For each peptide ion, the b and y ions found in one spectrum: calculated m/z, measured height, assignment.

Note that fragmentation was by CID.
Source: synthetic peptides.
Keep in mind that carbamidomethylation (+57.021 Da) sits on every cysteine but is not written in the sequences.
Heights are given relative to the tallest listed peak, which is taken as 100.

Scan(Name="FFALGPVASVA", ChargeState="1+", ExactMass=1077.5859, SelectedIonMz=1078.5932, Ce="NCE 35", peaks=[
    (989.545,100,"b10"),
    (803.445,53,"b8"),
    (890.477,31,"b9"),
    (732.408,20,"b7"),
    (713.419,19,"y8"),
    (600.335,18,"y7"),
    (543.314,14,"y6"),
    (784.456,13,"y9"),
    (536.287,2,"b5"),
    (366.181,1,"b3"),
    (479.265,1,"b4"),
    (633.340,1,"b6")
])

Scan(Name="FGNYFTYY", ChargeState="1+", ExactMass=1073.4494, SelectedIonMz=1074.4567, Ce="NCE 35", peaks=[
    (893.383,100,"b7"),
    (730.320,37,"b6"),
    (629.272,33,"b5"),
    (482.203,12,"b4"),
    (593.261,12,"y4"),
    (756.324,5,"y5"),
    (319.140,3,"b3"),
    (345.145,3,"y2"),
    (870.367,2,"y6")
])

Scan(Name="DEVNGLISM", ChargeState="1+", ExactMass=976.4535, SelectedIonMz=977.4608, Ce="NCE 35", peaks=[
    (741.378,100,"b7"),
    (828.410,42,"b8"),
    (628.294,37,"b6"),
    (634.323,8,"y6"),
    (733.391,6,"y7"),
    (515.210,3,"b5"),
    (520.280,2,"y5"),
    (344.145,1,"b3"),
    (458.188,1,"b4")
])

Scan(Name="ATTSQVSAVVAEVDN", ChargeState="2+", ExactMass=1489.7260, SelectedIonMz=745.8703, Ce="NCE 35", peaks=[
    (646.304,100,"y6"),
    (845.436,84,"b9"),
    (944.505,56,"b10"),
    (547.236,48,"y5"),
    (903.442,37,"y9"),
    (588.299,25,"b6"),
    (1144.584,25,"b12"),
    (1015.542,23,"b11"),
    (476.199,15,"y4"),
    (1002.510,15,"y10"),
    (1243.653,15,"b13"),
    (347.156,12,"y3"),
    (675.331,11,"b7"),
    (816.410,9,"y8"),
    (489.230,7,"b5"),
    (1358.680,7,"b14"),
    (248.088,5,"y2"),
    (1130.569,3,"y11"),
    (1217.601,3,"y12")
])

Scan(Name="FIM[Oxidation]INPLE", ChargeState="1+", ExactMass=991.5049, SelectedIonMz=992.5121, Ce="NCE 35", peaks=[
    (635.322,100,"b5"),
    (845.444,59,"y7"),
    (408.195,43,"b3"),
    (732.360,26,"y6"),
    (472.240,21,"y4"),
    (521.279,15,"b4"),
    (358.197,14,"y3"),
    (585.324,9,"y5")
])

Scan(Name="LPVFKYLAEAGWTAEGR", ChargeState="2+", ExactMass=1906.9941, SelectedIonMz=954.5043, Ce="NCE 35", peaks=[
    (1323.633,100,"y12"),
    (1047.485,96,"y10"),
    (1160.569,83,"y11"),
    (776.369,78,"y7"),
    (976.448,66,"y9"),
    (847.406,65,"y8"),
    (932.560,60,"b8"),
    (799.902,49,"y14^2"),
    (861.523,46,"b7"),
    (1132.640,45,"b10"),
    (1061.603,37,"b9"),
    (748.439,30,"b6"),
    (719.347,27,"y6"),
    (585.376,24,"b5"),
    (849.436,20,"y15^2"),
    (533.268,18,"y5"),
    (1451.728,18,"y13"),
    (726.367,17,"y13^2"),
    (1189.662,17,"b11"),
    (897.962,15,"y16^2"),
    (1375.741,15,"b12"),
    (1598.796,15,"y14"),
    (457.281,14,"b4"),
    (1476.789,9,"b13"),
    (432.220,8,"y4"),
    (1676.868,6,"b15"),
    (310.213,4,"b3"),
    (361.183,4,"y3"),
    (774.417,4,"b14^2"),
    (867.448,4,"b16^2"),
    (1697.865,4,"y15"),
    (1733.890,4,"b16"),
    (488.728,3,"y9^2"),
    (580.788,3,"y11^2"),
    (688.374,3,"b12^2"),
    (838.938,3,"b15^2"),
    (1547.826,3,"b14"),
    (466.784,2,"b8^2"),
    (531.305,2,"b9^2"),
    (738.898,2,"b13^2"),
    (524.246,1,"y10^2"),
    (595.334,1,"b11^2"),
    (662.320,1,"y12^2")
])

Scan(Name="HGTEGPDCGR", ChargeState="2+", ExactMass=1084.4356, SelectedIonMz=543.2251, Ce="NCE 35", peaks=[
    (507.198,100,"y4"),
    (392.171,88,"y3"),
    (790.315,59,"y7"),
    (891.362,43,"y8"),
    (948.384,41,"y9"),
    (694.279,39,"b7"),
    (195.088,37,"b2"),
    (661.272,31,"y6"),
    (425.178,29,"b4"),
    (395.661,22,"y7^2"),
    (579.252,20,"b6"),
    (290.130,16,"b6^2"),
    (604.251,12,"y5"),
    (296.135,10,"b3"),
    (854.310,10,"b8"),
    (446.185,8,"y8^2"),
    (456.169,8,"b9^2"),
    (911.331,4,"b9"),
    (175.119,2,"y1"),
    (427.659,2,"b8^2")
])